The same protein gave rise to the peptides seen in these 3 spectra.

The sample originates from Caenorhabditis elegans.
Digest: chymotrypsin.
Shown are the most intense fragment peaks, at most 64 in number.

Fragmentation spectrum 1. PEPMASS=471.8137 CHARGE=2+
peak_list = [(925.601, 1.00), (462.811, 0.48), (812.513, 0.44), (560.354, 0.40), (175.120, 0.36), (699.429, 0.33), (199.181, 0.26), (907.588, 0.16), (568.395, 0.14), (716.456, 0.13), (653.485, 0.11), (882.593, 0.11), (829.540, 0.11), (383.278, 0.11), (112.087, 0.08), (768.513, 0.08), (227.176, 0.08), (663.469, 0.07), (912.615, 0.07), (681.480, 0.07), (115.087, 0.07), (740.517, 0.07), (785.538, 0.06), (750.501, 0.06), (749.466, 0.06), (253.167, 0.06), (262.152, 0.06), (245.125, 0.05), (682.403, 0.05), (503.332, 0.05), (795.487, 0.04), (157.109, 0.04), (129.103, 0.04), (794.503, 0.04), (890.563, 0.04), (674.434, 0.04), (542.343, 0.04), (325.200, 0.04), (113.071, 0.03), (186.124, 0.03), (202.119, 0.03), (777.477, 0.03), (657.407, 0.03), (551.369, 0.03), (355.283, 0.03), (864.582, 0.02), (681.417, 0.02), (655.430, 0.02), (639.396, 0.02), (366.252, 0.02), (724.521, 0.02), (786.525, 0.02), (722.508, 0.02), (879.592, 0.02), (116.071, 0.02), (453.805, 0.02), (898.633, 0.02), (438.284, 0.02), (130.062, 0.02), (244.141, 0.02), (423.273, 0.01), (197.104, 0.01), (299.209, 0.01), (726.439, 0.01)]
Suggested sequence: ILRGKISR
Match probability: 99%
Alternative assignments: -
Peak labels: 112.087 = R-NH3 immonium; 157.109 = y1-H2O; 175.120 = y1; 186.124 = GK internal; 199.181 = a2; 227.176 = b2; 244.141 = y2-H2O; 245.125 = y2-NH3; 262.152 = y2; 299.209 = GKI internal; 355.283 = a3; 366.252 = b3-NH3; 383.278 = b3; 423.273 = b4-NH3; 462.811 = p-H2O++; 503.332 = y4; 542.343 = y5-H2O; 551.369 = b5-NH3; 560.354 = y5; 568.395 = b5; 653.485 = a6; 663.469 = b6-H2O; 681.480 = b6; 699.429 = y6-NH3; 716.456 = y6; 740.517 = a7; 750.501 = b7-H2O; 768.513 = b7; 812.513 = y7-NH3; 829.540 = y7

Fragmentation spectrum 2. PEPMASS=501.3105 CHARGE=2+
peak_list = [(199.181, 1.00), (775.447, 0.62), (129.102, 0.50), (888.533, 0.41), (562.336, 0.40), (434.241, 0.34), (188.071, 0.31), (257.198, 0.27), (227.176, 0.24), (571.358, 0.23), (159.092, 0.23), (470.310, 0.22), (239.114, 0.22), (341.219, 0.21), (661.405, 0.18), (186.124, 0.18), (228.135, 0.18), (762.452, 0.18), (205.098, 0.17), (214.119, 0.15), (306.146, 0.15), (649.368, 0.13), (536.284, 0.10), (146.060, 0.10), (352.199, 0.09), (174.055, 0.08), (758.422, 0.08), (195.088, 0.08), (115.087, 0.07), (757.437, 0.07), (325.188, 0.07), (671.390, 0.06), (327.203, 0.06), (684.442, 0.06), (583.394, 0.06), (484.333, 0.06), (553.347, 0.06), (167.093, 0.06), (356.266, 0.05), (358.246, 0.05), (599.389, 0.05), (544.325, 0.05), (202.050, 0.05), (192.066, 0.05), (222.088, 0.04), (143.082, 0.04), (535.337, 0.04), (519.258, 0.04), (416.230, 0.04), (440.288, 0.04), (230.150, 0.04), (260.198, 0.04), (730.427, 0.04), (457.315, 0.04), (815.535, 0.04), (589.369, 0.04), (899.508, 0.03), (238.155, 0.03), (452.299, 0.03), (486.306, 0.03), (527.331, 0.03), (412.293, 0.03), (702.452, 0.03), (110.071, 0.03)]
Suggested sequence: IINVKKTW
Match probability: 99%
Alternative assignments: -
Peak labels: 159.092 = W immonium; 186.124 = NV-CO internal; 199.181 = a2; 205.098 = y1; 214.119 = NV internal; 227.176 = b2; 228.135 = IN internal; 230.150 = KT internal; 257.198 = KK internal; 306.146 = y2; 327.203 = INV internal; 341.219 = b3; 356.266 = VKK internal; 358.246 = KKT internal; 412.293 = a4; 416.230 = y3-H2O; 434.241 = y3; 440.288 = b4; 457.315 = VKKT internal; 470.310 = NVKK internal; 544.325 = y4-H2O; 562.336 = y4; 661.405 = y5; 757.437 = y6-H2O; 758.422 = y6-NH3; 775.447 = y6; 888.533 = y7

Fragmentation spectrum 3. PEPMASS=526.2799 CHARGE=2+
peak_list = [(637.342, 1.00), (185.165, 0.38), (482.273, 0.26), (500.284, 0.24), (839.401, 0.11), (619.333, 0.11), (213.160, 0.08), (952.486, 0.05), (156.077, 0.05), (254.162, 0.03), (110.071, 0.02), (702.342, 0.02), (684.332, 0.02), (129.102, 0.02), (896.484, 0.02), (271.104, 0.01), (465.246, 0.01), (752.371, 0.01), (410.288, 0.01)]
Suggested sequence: VISDPRIDH
Match probability: 99%
Alternative assignments: -
Peak labels: 110.071 = H immonium; 156.077 = y1; 185.165 = a2; 213.160 = b2; 254.162 = PR internal; 271.104 = y2; 482.273 = DPRI internal; 619.333 = y5-H2O; 637.342 = y5; 752.371 = y6; 839.401 = y7; 896.484 = b8; 952.486 = y8

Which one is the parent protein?
Small ribosomal subunit protein uS2 (rps-0, P46769).

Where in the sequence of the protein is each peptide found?
IINVKKTW (48-55), VISDPRIDH (123-131), ILRGKISR (184-191).

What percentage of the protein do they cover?
The sequence coverage is 25 of 276 residues, equal to 9%.